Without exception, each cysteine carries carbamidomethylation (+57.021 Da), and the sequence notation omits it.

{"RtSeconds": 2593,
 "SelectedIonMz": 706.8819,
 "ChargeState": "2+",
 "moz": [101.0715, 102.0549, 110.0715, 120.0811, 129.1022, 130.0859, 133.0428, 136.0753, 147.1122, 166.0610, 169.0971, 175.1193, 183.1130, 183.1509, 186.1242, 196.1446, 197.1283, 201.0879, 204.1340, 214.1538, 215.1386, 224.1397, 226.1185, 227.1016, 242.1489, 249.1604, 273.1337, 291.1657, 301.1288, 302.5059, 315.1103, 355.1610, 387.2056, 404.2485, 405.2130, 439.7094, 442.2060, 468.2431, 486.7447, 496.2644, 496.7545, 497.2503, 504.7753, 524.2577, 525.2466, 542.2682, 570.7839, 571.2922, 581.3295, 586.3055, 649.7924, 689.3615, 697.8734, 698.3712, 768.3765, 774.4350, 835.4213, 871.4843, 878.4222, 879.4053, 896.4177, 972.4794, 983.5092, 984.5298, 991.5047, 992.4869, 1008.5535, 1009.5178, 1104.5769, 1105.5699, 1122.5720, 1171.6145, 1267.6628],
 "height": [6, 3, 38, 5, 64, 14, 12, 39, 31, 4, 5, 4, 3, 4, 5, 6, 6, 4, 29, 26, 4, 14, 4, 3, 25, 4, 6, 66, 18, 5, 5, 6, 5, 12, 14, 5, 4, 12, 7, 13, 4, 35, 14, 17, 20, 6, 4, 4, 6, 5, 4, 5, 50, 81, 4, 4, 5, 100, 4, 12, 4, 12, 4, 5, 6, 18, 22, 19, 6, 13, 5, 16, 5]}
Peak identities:
y1 +K: 147.1122
y2 +G: 204.1340
y3 +S: 291.1657
y4 +I: 404.2485
y7 +EQL: 774.4350
y8 +P: 871.4843
y9 +H: 1008.5535
y9^2: 504.7753
y10 +Y: 1171.6145
y10^2: 586.3055
b2 +QL: 242.1489
b3 +Y: 405.2130
b4 +H: 542.2682
b6 +PE: 768.3765
b7 +Q: 896.4177
b8 +L: 1009.5178
b9 +I: 1122.5720
y1-H2O: 129.1022
y1-NH3: 130.0859
y2-H2O: 186.1242
y9-NH3^2: 496.2644
y11-NH3: 1267.6628
b2-H2O: 224.1397
b3-H2O: 387.2056
b4-H2O: 524.2577
b4-NH3: 525.2466
b7-H2O: 878.4222
b7-NH3: 879.4053
b7-H2O^2: 439.7094
b8-H2O: 991.5047
b8-NH3: 992.4869
b9-H2O: 1104.5769
b9-NH3: 1105.5699
a1: 101.0715
a2: 214.1538
p-H2O^2: 697.8734
p-NH3^2: 698.3712
int. PE: 227.1016
int. YH-CO: 273.1337
int. YH: 301.1288
int. PEQ: 355.1610
int. PEQL: 468.2431
int. PEQLI: 581.3295
imm. E: 102.0549
imm. H: 110.0715
imm. Y: 136.0753
Sequence: QLYHPEQLISGK
Estimated confidence: near certain, 99%
Also possible: none
Chemical formula: C64H101N17O19 | Bond coverage: 10 of 11 | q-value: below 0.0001

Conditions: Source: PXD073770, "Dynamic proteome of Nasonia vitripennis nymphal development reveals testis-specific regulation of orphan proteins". Species: Nasonia vitripennis. Enzyme: trypsin. Run on Q Exactive HF.